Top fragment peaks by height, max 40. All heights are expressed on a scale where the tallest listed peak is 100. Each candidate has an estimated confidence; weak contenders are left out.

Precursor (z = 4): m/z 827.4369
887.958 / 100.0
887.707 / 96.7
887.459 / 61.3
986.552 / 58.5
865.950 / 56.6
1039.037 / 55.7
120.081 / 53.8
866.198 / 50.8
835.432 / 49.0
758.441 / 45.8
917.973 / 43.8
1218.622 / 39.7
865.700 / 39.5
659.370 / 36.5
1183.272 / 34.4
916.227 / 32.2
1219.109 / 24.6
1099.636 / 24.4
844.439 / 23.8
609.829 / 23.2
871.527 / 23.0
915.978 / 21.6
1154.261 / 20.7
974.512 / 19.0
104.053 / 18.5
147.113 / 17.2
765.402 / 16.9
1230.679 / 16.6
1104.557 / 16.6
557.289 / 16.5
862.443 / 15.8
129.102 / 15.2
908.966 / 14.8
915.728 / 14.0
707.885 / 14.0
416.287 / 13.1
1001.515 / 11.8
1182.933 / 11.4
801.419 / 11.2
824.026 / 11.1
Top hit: GRIETYAAKDIPVDASFLEMLDIVNEGLVK - confident
Theoretical neutral mass: 3305.7217 Da | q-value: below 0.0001 | Source protein: 4Fe-4S ferredoxin iron-sulfur binding domain protein (Amuc_0984, B2UQS8) | Position in protein: 21-50 | Protein's organism: Akkermansia muciniphila | Order not shown by the fragments: G1-A8, K9-I11, P12-V13, A15-S16, N25-E26, G27-V29
Identified fragments: 147.11 y1; 416.29 y4; 659.37 y6; 758.44 y7; 871.53 y8; 986.55 y9; 1099.64 y10; 1230.68 y11; 862.44 b8; 609.83 b11^2+; 707.89 b13^2+; 765.40 b14^2+; 844.44 b16^2+; 917.97 b17^2+; 974.51 b18^2+; 1039.04 b19^2+; 1104.56 b20^2+; 1218.62 b22^2+; 129.10 y1-H2O; 835.43 b16-H2O^2+; 908.97 b17-H2O^2+; 104.05 imm M; 120.08 imm F

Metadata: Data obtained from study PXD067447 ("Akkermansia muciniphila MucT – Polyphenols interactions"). The analysed material came from Akkermansia muciniphila ATCC BAA-835. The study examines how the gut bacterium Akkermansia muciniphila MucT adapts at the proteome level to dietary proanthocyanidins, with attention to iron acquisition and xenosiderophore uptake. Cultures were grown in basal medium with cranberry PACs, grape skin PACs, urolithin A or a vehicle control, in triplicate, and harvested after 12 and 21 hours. The sample: strain: MucT (ATCC BAA-835); material: cells; medium: basal medium; treatment: vehicle control; time: 12 h. Protease: trypsin. Note that the data were acquired on Orbitrap Exploris 480 with HCD fragmentation.